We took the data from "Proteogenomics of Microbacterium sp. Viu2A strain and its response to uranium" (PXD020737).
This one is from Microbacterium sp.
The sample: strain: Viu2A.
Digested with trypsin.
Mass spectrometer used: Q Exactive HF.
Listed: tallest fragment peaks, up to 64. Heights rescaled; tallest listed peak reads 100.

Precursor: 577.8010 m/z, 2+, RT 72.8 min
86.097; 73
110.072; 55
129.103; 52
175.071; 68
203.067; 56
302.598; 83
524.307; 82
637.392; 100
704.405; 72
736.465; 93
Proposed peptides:
1. DSSEVLTYIK - 0.90
Chemical formula: C51H83N11O19
Share of listed intensity explained: 71%
Bond coverage: 4 of 9
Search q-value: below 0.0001
Measured neutral mass: 1153.587 Da
Marked peaks: 524.307 is y4 | 637.392 is y5 | 736.465 is y6 | 203.067 is b2 | 129.103 is y1-18 | 175.071 is a2 | 86.097 is imm L/I